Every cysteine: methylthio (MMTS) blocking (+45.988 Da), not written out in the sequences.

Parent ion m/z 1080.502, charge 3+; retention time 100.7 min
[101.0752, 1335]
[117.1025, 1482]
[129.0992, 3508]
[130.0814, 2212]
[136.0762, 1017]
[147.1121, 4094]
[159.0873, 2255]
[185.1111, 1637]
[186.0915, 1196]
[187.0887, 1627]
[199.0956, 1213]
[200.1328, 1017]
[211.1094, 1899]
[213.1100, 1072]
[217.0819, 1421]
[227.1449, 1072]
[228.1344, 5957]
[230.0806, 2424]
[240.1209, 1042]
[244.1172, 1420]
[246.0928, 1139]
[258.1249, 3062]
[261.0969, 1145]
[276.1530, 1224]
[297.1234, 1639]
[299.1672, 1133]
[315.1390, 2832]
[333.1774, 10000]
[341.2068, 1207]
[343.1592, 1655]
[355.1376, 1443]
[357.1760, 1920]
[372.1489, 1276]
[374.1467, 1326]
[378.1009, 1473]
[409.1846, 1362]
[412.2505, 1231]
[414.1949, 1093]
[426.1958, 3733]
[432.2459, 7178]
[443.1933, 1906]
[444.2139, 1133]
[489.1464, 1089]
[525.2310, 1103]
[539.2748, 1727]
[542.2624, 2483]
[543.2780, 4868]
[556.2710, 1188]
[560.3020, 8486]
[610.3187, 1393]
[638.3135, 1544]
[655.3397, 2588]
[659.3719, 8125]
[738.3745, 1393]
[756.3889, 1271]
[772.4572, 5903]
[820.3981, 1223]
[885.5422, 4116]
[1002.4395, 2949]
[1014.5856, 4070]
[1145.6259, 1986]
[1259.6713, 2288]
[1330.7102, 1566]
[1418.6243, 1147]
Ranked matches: {"VQENALTGTTTEM(+15.99)DDASEANMELLVQVGEK": 0.99}
PTMs: oxidation on M13; Theoretical neutral mass: 3238.4857 Da; Explained intensity: 58%; Measured neutral mass: 3238.484 Da
Assigned peaks: 147.11 -> y1 +K; 276.15 -> y2 +E; 333.18 -> y3 +G; 432.25 -> y4 +V; 560.30 -> y5 +Q; 659.37 -> y6 +V; 772.46 -> y7 +L; 885.54 -> y8 +L; 1014.59 -> y9 +E; 1145.63 -> y10 +M; 1259.67 -> y11 +N; 1330.71 -> y12 +A; 228.13 -> b2 +VQ; 357.18 -> b3 +E; 542.26 -> b5 +NA; 655.34 -> b6 +L; 756.39 -> b7 +T; 543.28 -> y5-NH3; 211.11 -> b2-NH3; 525.23 -> b5-NH3; 638.31 -> b6-NH3; 738.37 -> b7-H2O; 217.08 -> SE internal; 246.09 -> NM internal; 372.15 -> QEN internal

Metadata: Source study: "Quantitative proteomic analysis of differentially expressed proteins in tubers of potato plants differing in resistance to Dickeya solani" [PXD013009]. The sample under study is from Solanum tuberosum. Experimental condition: material: tuber tissue. Proteolytic enzyme: trypsin. Acquisition instrument: Q Exactive.